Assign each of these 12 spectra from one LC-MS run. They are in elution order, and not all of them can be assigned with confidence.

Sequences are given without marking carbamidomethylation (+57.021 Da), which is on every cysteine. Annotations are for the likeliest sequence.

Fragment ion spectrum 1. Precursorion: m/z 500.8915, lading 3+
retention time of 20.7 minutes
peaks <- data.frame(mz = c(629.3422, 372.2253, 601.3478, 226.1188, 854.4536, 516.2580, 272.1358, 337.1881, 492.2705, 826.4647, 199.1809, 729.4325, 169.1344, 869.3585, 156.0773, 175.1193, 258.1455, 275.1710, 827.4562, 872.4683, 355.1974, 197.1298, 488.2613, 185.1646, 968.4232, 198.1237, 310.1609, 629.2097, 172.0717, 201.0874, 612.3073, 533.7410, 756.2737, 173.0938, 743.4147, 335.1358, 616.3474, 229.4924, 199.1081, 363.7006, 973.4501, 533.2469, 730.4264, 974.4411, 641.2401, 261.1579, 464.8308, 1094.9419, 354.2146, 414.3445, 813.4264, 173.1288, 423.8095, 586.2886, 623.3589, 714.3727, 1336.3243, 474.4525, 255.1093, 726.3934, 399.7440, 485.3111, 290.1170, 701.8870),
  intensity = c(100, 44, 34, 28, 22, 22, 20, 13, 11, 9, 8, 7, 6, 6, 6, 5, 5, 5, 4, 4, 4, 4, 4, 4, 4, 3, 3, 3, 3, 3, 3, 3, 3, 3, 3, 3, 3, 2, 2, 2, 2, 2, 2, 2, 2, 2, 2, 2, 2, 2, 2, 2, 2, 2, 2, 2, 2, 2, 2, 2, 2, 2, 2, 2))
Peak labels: y(1) = 156.0773; y(5) = 641.2401; y(6) = 756.2737; y(7) = 869.3585; y(8) = 968.4232; y(9)++ = 533.2469; b(2) = 172.0717; b(3) = 335.1358
Peptide: NGYTPVLDCHTSH
Match confidence: 0.90
Backbone bonds with an ion: 8 of 12

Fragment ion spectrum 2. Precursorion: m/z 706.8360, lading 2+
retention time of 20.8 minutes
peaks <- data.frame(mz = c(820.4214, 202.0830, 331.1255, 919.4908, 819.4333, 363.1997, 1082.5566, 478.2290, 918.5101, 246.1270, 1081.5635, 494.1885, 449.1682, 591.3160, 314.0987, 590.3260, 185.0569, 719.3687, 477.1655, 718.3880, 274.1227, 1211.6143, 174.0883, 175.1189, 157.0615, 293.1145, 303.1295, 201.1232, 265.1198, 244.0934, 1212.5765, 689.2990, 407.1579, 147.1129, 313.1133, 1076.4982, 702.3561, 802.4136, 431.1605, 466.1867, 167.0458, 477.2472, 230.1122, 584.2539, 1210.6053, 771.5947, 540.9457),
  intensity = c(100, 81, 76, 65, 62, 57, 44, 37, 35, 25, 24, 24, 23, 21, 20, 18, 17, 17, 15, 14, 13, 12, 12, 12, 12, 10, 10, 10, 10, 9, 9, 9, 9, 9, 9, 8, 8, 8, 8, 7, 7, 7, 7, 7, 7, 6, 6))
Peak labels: y(1) = 175.1189; y(3) = 363.1997; y(4) = 478.2290; y(5) = 591.3160; y(6) = 719.3687; y(7) = 820.4214; y(8) = 919.4908; y(9) = 1082.5566; y(10) = 1211.6143; b(2) = 202.0830; b(3) = 331.1255; b(4) = 494.1885; y(6)-NH3 = 702.3561; y(7)-H2O = 802.4136; b(2)-NH3 = 185.0569; b(3)-H2O = 313.1133; b(3)-NH3 = 314.0987; b(4)-NH3 = 477.1655; a(2) = 174.0883; a(3) = 303.1295; internal VT = 201.1232; internal NE = 244.0934; internal EY-CO = 265.1198; internal EY = 293.1145; internal NEY = 407.1579
Peptide: SNEYVTQLN[Deamidated]STR
Match confidence: 0.98
Backbone bonds with an ion: 9 of 11

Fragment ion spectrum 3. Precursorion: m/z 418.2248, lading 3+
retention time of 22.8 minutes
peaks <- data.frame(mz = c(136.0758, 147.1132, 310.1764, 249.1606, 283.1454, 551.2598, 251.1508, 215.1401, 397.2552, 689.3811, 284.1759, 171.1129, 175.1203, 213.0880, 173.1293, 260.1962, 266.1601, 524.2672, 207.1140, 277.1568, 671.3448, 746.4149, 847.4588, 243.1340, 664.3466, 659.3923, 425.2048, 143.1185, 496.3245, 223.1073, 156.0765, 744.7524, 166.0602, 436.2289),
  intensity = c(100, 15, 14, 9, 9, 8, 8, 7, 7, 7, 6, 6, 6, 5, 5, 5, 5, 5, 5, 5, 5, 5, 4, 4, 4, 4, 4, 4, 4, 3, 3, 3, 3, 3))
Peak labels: y(1) = 147.1132; y(2) = 284.1759; y(3) = 397.2552; y(4) = 496.3245; y(5) = 659.3923; y(6) = 746.4149; y(7) = 847.4588; b(2) = 277.1568; y(2)-H2O = 266.1601; a(2) = 249.1606; internal LE-CO = 215.1401; internal LE = 243.1340; internal IH = 251.1508; Y immonium = 136.0758
Peptide: YLETSYVIHK
Match confidence: 0.99
Backbone bonds with an ion: 8 of 9

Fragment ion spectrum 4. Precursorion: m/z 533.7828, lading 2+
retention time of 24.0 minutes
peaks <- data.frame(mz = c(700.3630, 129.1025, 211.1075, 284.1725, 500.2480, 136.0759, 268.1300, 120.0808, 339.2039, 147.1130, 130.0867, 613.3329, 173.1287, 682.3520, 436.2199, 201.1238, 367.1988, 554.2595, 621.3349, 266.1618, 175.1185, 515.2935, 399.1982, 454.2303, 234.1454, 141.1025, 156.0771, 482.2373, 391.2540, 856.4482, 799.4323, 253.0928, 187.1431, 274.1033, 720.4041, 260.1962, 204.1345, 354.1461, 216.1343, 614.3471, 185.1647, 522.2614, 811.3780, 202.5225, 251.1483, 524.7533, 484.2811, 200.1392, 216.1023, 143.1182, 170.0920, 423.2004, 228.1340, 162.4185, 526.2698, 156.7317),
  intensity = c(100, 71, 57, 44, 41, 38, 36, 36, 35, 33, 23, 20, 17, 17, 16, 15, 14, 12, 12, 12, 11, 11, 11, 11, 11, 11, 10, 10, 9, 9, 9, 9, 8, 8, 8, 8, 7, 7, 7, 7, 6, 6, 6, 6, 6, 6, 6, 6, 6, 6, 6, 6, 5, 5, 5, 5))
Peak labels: y(1) = 147.1130; y(2) = 284.1725; y(3) = 399.1982; y(4) = 500.2480; y(5) = 613.3329; y(6) = 700.3630; y(7) = 799.4323; y(8) = 856.4482; b(2) = 211.1075; b(3) = 268.1300; b(4) = 367.1988; b(5) = 454.2303; y(1)-H2O = 129.1025; y(1)-NH3 = 130.0867; y(2)-H2O = 266.1618; y(4)-H2O = 482.2373; y(6)-H2O = 682.3520; b(5)-H2O = 436.2199; a(4) = 339.2039; internal SI-CO = 173.1287; internal SI = 201.1238; internal DH = 253.0928
Peptide: IN[Ammonia-loss]GVSITDHK
Match confidence: 0.75

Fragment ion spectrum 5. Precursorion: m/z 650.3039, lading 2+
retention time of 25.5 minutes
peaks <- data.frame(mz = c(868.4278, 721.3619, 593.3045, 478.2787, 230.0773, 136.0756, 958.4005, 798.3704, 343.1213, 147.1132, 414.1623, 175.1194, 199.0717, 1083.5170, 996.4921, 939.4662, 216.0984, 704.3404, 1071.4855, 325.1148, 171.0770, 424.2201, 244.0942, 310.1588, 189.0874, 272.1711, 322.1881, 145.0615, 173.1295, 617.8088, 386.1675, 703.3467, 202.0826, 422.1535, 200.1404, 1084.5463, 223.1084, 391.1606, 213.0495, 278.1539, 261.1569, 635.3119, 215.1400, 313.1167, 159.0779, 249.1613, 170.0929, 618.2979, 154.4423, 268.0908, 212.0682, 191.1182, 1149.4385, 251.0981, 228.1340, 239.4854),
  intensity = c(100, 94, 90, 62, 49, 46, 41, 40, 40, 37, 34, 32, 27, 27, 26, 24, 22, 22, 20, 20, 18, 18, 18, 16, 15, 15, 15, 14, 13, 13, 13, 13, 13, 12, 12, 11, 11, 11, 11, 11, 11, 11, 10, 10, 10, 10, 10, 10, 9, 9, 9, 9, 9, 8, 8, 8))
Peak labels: y(1) = 175.1194; y(2) = 322.1881; y(4) = 478.2787; y(5) = 593.3045; y(6) = 721.3619; y(7) = 868.4278; y(8) = 939.4662; y(9) = 996.4921; y(10) = 1083.5170; y(6)-NH3 = 704.3404; b(2)-H2O = 199.0717; b(4)-H2O = 343.1213; b(5)-H2O = 414.1623; a(2) = 189.0874; internal SG = 145.0615; internal SGA = 216.0984; internal QN[Deamidated] = 244.0942; internal FQN[Deamidated] = 391.1606
Peptide: ESSGAFQN[Deamidated]GVFR
Match confidence: 0.99
Backbone bonds with an ion: 9 of 11

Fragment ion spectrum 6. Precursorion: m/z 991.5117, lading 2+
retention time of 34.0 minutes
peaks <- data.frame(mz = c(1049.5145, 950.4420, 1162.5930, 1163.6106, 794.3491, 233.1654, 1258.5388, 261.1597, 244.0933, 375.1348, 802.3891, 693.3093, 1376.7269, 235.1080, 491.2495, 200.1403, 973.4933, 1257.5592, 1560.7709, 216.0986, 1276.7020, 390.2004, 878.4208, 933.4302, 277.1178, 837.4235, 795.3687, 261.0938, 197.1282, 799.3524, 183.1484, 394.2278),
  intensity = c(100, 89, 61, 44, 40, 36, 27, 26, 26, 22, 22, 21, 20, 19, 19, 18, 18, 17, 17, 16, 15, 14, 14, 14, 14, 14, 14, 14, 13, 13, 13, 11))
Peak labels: y(4) = 491.2495; y(6) = 693.3093; y(7) = 794.3491; y(9) = 950.4420; y(10) = 1049.5145; y(11) = 1162.5930; y(13) = 1376.7269; b(2) = 261.1597; b(3) = 390.2004; y(9)-NH3 = 933.4302; b(7)-NH3 = 802.3891; a(2) = 233.1654; internal NT = 216.0986; internal EN = 244.0933; internal FE = 277.1178
Peptide: LFENTTLIVGVTSDNETK isolated at M+1
Match confidence: 0.90
Competing matches: LFEN[Deamidated]TTLIVGVTSDNETK, probability 0.10
Deamidation and a 13C precursor both add about 1 Da.
Backbone bonds with an ion: 9 of 17

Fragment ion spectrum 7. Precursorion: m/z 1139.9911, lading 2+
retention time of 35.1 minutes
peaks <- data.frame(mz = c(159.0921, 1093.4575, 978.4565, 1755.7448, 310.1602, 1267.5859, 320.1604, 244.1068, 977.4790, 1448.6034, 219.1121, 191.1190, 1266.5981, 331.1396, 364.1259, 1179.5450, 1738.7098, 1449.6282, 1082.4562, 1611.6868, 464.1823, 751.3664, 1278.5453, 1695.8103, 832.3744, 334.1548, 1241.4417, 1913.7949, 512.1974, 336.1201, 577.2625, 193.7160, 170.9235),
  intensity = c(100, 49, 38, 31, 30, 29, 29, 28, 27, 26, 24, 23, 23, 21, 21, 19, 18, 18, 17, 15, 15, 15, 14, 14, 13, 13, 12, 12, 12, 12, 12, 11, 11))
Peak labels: y(19)++ = 1082.4562; b(3) = 336.1201; b(4) = 464.1823; b(5) = 577.2625; b(9) = 1093.4575; b(13) = 1448.6034; b(14) = 1611.6868; b(16) = 1755.7448; y(3)-H2O = 320.1604; b(16)-NH3 = 1738.7098; internal FA-CO = 191.1190; internal FA = 219.1121; internal GW = 244.1068; internal SGW = 331.1396; internal WF = 334.1548; W immonium = 159.0921
Peptide: DGYQLYHTDPSGNYSGWFAT
Match confidence: 0.90
Backbone bonds with an ion: 8 of 19

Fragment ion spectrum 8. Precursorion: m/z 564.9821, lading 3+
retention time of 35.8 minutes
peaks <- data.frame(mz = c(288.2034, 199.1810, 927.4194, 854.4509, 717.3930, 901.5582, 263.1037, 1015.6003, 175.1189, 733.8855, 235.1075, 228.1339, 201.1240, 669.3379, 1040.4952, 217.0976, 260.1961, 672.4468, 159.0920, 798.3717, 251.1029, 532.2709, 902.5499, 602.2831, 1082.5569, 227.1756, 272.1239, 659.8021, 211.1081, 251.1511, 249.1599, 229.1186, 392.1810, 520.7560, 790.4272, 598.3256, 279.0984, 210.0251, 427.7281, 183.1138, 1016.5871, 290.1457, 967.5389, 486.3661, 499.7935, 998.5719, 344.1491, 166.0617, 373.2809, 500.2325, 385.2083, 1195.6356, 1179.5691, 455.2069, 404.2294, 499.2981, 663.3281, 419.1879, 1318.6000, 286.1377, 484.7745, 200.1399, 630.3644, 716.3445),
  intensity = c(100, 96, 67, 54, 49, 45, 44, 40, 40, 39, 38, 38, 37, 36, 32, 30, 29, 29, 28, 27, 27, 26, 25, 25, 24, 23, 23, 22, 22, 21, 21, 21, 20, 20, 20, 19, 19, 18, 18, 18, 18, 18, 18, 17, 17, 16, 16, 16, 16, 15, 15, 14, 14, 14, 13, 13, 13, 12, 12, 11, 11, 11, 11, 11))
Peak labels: y(1) = 175.1189; y(2) = 288.2034; y(6) = 630.3644; y(7) = 717.3930; y(8) = 854.4509; y(8)++ = 427.7281; y(9) = 967.5389; y(10) = 1082.5569; y(11) = 1195.6356; y(11)++ = 598.3256; y(14)++ = 733.8855; y(15)++ = 790.4272; b(2) = 227.1756; a(2) = 199.1810; internal GGI = 228.1339; internal GDV = 272.1239; internal LGD = 286.1377; internal LGDV = 385.2083
Peptide: ILGDVLDIHSGGIDLR
Match confidence: 0.99
Backbone bonds with an ion: 10 of 15

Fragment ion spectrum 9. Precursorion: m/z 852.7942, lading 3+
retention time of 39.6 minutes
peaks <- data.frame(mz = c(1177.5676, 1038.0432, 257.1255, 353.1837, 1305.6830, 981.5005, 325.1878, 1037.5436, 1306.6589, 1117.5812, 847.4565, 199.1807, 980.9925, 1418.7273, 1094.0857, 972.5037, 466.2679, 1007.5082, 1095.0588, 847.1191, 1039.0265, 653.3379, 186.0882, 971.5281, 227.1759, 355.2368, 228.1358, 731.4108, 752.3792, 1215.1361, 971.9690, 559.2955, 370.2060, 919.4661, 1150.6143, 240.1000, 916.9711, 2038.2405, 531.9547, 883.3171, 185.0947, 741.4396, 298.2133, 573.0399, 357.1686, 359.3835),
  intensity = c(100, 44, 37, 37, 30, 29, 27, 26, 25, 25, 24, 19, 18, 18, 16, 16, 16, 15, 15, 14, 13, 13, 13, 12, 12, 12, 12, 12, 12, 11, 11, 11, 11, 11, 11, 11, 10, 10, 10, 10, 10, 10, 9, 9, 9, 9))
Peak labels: y(7) = 731.4108; y(10) = 1177.5676; y(11) = 1305.6830; y(11)++ = 653.3379; y(12) = 1418.7273; y(17)++ = 980.9925; y(18)++ = 1037.5436; y(19)++ = 1094.0857; y(20)++ = 1150.6143; b(2) = 186.0882; b(3) = 257.1255; b(4) = 370.2060; y(17)-H2O++ = 971.9690; b(3)-NH3 = 240.1000; b(4)-NH3 = 353.1837; b(5)-NH3 = 466.2679; b(10)-H2O = 1007.5082; p-NH3+++ = 847.1191; internal LL-CO = 199.1807; internal LL = 227.1759; internal ALL = 298.2133; internal GALL = 355.2368; p-NH3+++ iso1 = 847.4565; y(17)++ iso1 = 981.5005; y(18)++ iso1 = 1038.0432
Peptide: QGALLLEQDGIIKPW[Oxidation]M[Oxidation]GGEISLR
Match confidence: 0.35

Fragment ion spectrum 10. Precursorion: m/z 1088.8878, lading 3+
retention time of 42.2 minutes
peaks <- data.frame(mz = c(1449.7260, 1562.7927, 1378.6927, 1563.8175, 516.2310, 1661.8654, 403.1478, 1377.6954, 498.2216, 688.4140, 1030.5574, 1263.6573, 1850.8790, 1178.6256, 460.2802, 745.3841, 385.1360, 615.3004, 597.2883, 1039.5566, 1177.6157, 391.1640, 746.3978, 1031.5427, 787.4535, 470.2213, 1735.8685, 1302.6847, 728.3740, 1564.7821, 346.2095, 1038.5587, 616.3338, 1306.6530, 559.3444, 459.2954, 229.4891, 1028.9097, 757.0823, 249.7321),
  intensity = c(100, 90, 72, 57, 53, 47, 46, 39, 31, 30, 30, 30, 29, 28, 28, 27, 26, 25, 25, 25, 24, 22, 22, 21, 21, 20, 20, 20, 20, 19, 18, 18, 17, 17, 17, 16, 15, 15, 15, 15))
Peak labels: y(3) = 346.2095; y(4) = 459.2954; y(7) = 787.4535; y(9) = 1030.5574; y(10) = 1177.6157; y(11) = 1306.6530; y(12) = 1377.6954; b(5) = 616.3338; b(6) = 745.3841; b(9) = 1038.5587; b(11) = 1302.6847; b(6)-NH3 = 728.3740; y(10) iso1 = 1178.6256
Peptide: NKPLYEPPVYTLN[Deamidated]DIEAEFNEVTQLAQK
Match confidence: 0.35
Competing matches: NKPLYEPPVYTLNDIEAEFNEVTQLAQK isolated at M+1, probability 0.25; NKPLYEPPVYTLNDIEAEFN[Deamidated]EVTQLAQK, probability 0.25

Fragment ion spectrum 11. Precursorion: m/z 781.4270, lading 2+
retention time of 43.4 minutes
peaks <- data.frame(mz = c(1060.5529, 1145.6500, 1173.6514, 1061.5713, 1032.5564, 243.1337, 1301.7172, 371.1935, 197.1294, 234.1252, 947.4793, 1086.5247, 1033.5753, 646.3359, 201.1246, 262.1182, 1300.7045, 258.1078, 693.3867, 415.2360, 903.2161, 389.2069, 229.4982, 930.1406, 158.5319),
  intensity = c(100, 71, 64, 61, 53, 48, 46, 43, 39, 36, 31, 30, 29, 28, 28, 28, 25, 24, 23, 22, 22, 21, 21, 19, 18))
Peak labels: y(3) = 389.2069; y(11) = 1300.7045; b(2) = 262.1182; b(5) = 646.3359; b(8) = 947.4793; b(9) = 1060.5529; b(10) = 1173.6514; b(11) = 1301.7172; y(2)-H2O = 243.1337; y(3)-H2O = 371.1935; a(2) = 234.1252; a(10) = 1145.6500; internal QE = 258.1078; internal PGFI = 415.2360
Peptide: NFDLRPGFIIQEL
Match confidence: 0.99
Backbone bonds with an ion: 6 of 12

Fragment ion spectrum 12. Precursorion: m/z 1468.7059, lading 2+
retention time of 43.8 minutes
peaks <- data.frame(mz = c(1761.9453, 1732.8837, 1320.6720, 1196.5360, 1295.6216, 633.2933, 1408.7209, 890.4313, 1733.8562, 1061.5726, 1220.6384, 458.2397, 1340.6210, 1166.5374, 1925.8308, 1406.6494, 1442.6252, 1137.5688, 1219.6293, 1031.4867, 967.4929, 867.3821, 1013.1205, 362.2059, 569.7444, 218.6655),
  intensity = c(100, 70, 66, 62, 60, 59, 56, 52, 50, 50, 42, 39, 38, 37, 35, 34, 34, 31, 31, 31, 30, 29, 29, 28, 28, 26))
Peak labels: y(3) = 362.2059; y(10) = 1196.5360; y(11) = 1295.6216; y(12) = 1408.7209; y(15) = 1732.8837; y(17)++ = 967.4929; y(21)++ = 1166.5374; b(4) = 458.2397
Peptide: SLWAFGPEN[Deamidated]NSPNILVDDSLFQETNK
Match confidence: 0.40
Competing matches: SLWAFGPENN[Deamidated]SPNILVDDSLFQETNK, probability 0.30; SLWAFGPENNSPN[Deamidated]ILVDDSLFQETNK, probability 0.10; SLWAFGPENNSPNILVDDSLFQETNK isolated at M+1, probability 0.10
Deamidation and a 13C precursor both add about 1 Da.

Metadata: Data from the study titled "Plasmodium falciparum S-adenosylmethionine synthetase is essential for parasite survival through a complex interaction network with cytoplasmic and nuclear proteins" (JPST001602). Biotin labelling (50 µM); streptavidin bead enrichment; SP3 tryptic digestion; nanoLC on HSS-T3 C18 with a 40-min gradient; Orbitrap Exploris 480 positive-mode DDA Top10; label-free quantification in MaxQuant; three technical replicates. Sample conditions: organism: Plasmodium falciparum; strain: NF54; extract: streptavidin pull-down of biotinylated proteins; method: nanoLC-MS/MS Orbitrap Exploris 480 DDA positive mode. The proteins had been digested by trypsin. Which fragmentation method? HCD.